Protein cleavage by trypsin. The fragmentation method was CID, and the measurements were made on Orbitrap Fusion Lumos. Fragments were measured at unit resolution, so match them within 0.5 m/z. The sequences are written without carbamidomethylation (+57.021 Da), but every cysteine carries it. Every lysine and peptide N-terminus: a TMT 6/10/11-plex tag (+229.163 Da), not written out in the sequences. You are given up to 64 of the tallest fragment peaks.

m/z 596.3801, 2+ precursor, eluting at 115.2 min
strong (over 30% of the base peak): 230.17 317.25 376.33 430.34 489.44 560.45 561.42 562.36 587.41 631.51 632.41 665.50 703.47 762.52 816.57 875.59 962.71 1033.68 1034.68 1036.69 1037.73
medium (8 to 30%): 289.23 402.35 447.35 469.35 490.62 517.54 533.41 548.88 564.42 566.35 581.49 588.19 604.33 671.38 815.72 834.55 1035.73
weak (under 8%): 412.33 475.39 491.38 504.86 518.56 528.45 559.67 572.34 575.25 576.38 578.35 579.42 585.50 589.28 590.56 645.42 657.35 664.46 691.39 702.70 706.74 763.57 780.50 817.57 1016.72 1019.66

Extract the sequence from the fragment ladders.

The uncharged mass of the precursor at m/z 596.3801 (2+) is 1190.746 Da.

The y ladder begins at 19.018 (water plus a proton) and is read from the C-terminus:
y1 376.33: +357.31 = K(+229.16)
y2 489.44: +113.11 = L/I
y3 560.45: +71.01 = A
y4 631.51: +71.06 = A
y5 762.52: +131.01 = M
y6 875.59: +113.07 = L/I
Delta (MH+ - last y): 316.16 = S with the terminal +229.16

b series from the N-terminal end, starting value H+ (1.007):
b1 317.25: +316.24 = S with the terminal +229.16
b2 430.34: +113.09 = L/I
b3 561.42: +131.08 = M
b5 703.47: +142.05 = perhaps A + A
b6 816.57: +113.10 = L/I
Remainder from the last b ion to MH+ minus water: 357.17 = K(+229.16)

The peptide SIMAALK is the match, with a theoretical mass of 1190.746 Da. These steps cannot tell L from I.

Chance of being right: 99%
Marked peaks:
y1	376.33
y2	489.44
y3	560.45
y4	631.51
y5	762.52
y6	875.59
b1	317.25
b2	430.34
b3	561.42
b5	703.47
b6	816.57
b2-H2O	412.33
a1	289.23
a2	402.35
a3	533.41
prec-H2O^2	587.41
y2+i	490.62
y5+i	763.57
b6+i	817.57